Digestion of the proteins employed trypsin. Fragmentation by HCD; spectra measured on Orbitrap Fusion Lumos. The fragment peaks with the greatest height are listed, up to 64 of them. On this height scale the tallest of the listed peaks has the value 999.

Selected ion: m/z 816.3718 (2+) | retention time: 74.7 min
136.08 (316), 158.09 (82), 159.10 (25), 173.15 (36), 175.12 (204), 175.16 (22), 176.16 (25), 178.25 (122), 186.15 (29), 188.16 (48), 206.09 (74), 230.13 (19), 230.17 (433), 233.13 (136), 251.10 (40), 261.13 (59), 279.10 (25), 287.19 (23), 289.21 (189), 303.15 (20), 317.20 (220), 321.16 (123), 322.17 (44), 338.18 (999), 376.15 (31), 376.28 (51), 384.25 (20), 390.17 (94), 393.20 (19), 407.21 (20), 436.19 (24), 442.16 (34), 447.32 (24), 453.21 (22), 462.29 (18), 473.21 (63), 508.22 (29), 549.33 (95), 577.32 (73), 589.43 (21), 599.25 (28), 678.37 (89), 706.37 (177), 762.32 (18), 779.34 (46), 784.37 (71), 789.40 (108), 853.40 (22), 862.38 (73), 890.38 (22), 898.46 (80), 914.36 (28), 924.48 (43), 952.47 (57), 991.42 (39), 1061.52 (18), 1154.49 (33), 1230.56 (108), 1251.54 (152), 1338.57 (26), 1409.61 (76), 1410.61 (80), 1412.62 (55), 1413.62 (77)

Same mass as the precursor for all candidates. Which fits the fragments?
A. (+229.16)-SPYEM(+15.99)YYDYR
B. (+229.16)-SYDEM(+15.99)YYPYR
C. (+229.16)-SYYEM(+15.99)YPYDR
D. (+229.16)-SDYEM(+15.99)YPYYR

A, sequence (+229.16)-SPYEM(+15.99)YYDYR.

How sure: high
Marked peaks:
175.12 → y1+
338.18 → y2+
453.21 → y3+
779.34 → y5+
317.20 → b1+
577.32 → b3+
706.37 → b4+
853.40 → b5+
158.09 → y1-NH3+
321.16 → y2-NH3+
436.19 → y3-NH3+
599.25 → y4-NH3+
762.32 → y5-NH3+
862.38 → y6-CH4SO+
991.42 → y7-CH4SO+
1154.49 → y8-CH4SO+
1251.54 → y9-CH4SO+
789.40 → b5-CH4SO+
952.47 → b6-CH4SO+
1230.56 → b8-CH4SO+
289.21 → a1+
549.33 → a3+
678.37 → a4+
784.37 → parent-CH4SO++
233.13 → internal PY-CO
251.10 → internal YD-CO
261.13 → internal PY
279.10 → internal YD
390.17 → internal PYE
442.16 → internal YYD
136.08 → imm(Y)
230.17 → cleaved tag